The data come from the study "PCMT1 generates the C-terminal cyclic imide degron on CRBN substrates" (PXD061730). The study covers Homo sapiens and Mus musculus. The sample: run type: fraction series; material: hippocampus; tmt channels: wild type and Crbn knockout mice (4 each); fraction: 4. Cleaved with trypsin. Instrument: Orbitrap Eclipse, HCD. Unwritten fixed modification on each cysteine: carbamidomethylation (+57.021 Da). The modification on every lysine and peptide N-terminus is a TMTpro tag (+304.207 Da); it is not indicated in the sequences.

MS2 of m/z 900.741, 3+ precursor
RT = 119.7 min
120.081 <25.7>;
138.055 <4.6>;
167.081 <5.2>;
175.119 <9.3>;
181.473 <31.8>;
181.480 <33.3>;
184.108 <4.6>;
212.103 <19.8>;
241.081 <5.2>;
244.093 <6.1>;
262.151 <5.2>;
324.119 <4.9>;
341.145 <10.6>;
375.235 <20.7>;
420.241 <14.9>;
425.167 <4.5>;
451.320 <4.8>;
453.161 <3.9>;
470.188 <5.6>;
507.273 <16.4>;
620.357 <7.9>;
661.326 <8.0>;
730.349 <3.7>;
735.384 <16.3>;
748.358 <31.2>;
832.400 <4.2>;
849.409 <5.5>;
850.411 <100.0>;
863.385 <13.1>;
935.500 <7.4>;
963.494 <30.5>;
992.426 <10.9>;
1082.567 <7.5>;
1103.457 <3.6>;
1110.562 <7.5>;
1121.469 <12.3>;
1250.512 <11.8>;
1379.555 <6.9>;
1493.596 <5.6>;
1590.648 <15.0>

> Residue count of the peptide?
Its length is 21 residues.

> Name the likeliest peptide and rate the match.
DSLDDLFPNEEEEDSGNDLSR
Confidence: 0.99
Runners-up: nothing close

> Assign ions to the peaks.
b5+ at 850.411, y7+ at 748.358, b6+ at 963.494, immonium F at 120.081, y3+ at 375.235, int PN at 212.103, b2+ at 507.273, b4+ at 735.384, y14+ at 1590.648, b1+ at 420.241, y8+ at 863.385, y10+ at 1121.469, y11+ at 1250.512, y9+ at 992.426, int PNE at 341.145, y1+ at 175.119, y6+ at 661.326, b3+ at 620.357, b7+ at 1110.562, a7+ at 1082.567, a6+ at 935.500, y12+ at 1379.555, int NE at 244.093, int PNEE at 470.188, y13+ at 1493.596, y2+ at 262.151, int PN-CO at 184.108, b5-H2O+ at 832.400, y7-H2O+ at 730.349, y10-H2O+ at 1103.457

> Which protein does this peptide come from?
Kinesin light chain 4 (Klc4, Q9DBS5, Mus musculus), residues 173 to 193.

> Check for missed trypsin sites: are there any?
Zero.

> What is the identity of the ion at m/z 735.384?
The m/z 735.384 peak is b4+, meaning the first 4 residues (DSLD), charge 1+.

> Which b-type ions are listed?
b1, b2, b3, b4, b5, b6 and b7.